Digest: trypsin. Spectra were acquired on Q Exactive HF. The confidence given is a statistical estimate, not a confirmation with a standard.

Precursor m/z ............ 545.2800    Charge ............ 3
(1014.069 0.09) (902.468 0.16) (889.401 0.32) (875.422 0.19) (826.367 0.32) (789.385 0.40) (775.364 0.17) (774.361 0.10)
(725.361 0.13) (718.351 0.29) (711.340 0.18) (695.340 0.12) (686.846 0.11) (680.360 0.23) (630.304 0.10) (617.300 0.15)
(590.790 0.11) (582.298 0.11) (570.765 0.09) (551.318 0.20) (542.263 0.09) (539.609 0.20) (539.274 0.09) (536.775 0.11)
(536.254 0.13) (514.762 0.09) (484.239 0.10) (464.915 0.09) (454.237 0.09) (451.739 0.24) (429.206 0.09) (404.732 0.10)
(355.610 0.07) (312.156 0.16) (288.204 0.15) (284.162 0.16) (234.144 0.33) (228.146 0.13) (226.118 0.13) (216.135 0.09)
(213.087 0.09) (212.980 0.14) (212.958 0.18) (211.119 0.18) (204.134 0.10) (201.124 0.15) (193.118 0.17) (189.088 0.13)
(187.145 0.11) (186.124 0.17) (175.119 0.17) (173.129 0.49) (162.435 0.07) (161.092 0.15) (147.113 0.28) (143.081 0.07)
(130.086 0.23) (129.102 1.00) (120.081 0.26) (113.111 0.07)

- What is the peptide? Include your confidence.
  ARPEAGEDKEGFLSK, probability 0.99

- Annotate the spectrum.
  m/z 120.081: Imm-F
m/z 129.102: y1-H2O
m/z 130.086: y1-NH3
m/z 147.113: y1
m/z 211.119: b2-NH3
m/z 216.135: y2-H2O
m/z 228.146: b2
m/z 234.144: y2
m/z 404.732: y7++
m/z 454.237: b4
m/z 539.274: parent-H2O+++
m/z 539.609: parent-NH3+++
m/z 542.263: b10++
m/z 551.318: y5
m/z 570.765: b11++
m/z 582.298: b6
m/z 590.790: y11++
m/z 680.360: y6
m/z 695.340: y13-NH3++
m/z 711.340: b7
m/z 826.367: b8
Probably mixed in: TSLATFHEGK (2+), giving b2 189.088, y2 204.134, y5 617.300, y6 718.351, y7 789.385, y8 902.468